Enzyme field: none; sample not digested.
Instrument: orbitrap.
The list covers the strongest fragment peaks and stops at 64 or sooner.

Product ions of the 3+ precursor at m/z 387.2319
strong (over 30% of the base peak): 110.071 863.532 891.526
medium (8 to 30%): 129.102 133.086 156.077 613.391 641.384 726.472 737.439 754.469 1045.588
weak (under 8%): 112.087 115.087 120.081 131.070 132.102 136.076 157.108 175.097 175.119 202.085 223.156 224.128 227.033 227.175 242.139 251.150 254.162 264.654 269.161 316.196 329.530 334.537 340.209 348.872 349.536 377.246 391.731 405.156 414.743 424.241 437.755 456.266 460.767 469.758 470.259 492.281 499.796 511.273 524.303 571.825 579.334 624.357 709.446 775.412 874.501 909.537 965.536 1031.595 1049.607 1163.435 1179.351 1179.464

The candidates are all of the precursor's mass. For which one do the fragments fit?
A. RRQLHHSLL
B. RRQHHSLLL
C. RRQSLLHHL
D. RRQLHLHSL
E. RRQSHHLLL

C (RRQSLLHHL).

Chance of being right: 0.99
Peak identities: 110.071 immonium H; 112.087 immonium R-NH3; 132.102 y1; 157.108 b2++; 227.175 int LL; 251.150 y2-H2O; 264.654 b4++; 269.161 y2; 424.241 y7++; 437.755 b7-NH3++; 511.273 b4-NH3; 613.391 a5; 624.357 b5-NH3; 641.384 b5; 726.472 a6; 737.439 b6-NH3; 754.469 b6; 863.532 a7; 874.501 b7-NH3; 891.526 b7